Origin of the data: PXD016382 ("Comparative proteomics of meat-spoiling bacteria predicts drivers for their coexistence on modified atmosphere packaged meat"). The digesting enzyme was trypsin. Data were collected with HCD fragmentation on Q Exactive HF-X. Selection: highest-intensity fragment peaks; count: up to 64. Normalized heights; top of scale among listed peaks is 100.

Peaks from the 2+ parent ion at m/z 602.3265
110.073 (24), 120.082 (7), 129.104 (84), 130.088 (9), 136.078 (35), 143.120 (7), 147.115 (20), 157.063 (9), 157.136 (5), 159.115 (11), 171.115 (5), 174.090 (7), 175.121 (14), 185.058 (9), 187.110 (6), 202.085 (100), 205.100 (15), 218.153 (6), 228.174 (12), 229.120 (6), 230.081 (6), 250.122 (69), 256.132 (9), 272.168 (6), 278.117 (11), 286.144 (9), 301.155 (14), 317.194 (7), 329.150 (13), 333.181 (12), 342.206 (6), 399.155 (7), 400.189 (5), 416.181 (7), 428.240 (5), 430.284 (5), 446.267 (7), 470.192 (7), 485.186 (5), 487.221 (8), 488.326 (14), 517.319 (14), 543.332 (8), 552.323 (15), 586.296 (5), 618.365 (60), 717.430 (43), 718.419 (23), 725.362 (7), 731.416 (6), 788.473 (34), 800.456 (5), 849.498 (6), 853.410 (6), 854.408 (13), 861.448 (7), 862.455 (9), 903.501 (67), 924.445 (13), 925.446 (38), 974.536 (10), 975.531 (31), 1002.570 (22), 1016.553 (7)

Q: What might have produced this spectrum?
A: SNVDAVTSIAAR
Probability: 99%
Other possibilities: none

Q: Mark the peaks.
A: 175.121 = y1 +R, 317.194 = y3 +AA, 430.284 = y4 +I, 517.319 = y5 +S, 618.365 = y6 +T, 717.430 = y7 +V, 788.473 = y8 +A, 903.501 = y9 +D, 1002.570 = y10 +V, 202.085 = b2 +SN, 301.155 = b3 +V, 416.181 = b4 +D, 487.221 = b5 +A, 586.296 = b6 +V, 185.058 = b2-NH3, 399.155 = b4-NH3, 470.192 = b5-NH3, 174.090 = a2, 286.144 = int(VDA), 329.150 = int(NVD), 400.189 = int(NVDA)